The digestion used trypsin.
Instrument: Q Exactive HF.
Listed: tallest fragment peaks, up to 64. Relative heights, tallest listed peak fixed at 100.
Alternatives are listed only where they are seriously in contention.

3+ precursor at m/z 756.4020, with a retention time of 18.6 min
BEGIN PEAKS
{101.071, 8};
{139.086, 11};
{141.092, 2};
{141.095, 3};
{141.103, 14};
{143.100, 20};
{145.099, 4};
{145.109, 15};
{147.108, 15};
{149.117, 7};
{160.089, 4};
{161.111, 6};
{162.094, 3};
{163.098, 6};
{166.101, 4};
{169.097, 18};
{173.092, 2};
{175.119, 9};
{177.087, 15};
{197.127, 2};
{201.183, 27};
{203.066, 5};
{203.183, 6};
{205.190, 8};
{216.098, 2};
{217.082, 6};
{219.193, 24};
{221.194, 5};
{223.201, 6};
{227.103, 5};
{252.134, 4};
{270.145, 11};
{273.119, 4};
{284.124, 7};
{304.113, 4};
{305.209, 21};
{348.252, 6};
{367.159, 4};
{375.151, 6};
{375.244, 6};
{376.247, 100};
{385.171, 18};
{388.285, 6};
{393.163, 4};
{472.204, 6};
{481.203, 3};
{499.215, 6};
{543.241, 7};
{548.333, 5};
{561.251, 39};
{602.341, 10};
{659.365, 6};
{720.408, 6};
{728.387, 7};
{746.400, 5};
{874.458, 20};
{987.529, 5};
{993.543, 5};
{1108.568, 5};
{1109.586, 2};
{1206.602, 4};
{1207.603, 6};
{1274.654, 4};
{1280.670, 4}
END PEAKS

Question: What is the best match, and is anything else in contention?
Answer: [iTRAQ8plex]-APEGSQLTADK[iTRAQ8plex]PATDSA
Probability correct: 99%

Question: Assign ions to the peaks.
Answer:
101.071  Q immonium
141.103  int PA-CO
145.099  int TA-CO
169.097  int PA
173.092  int TA
177.087  y2
203.066  int DS
216.098  int SQ
217.082  int TD
227.103  int PE
252.134  int PAT-H2O
270.145  int PAT
273.119  int GSQ
284.124  int PEG
304.113  int TDS
348.252  a1
375.151  y4-H2O
376.247  b1
385.171  int PATD
393.163  y4
472.204  int PATDS
499.215  int PEGSQ
543.241  y6-H2O
548.333  int DK[iTRAQ8plex]
561.251  y6
602.341  b3
659.365  b4
728.387  b5-H2O
746.400  b5
874.458  b6
987.529  b7
993.543  y7
1108.568  y8
1274.654  b10
1280.670  y10

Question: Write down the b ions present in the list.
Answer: b1, b3, b4, b5, b6, b7 and b10.

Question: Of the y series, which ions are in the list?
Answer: y2, y4, y6, y7, y8 and y10.

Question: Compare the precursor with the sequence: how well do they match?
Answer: The computed m/z is 756.4040; the error is therefore -2.7 ppm.

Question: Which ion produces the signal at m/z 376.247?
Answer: m/z 376.247 is labelled b1, which refers to the first residue (A), charge 1+.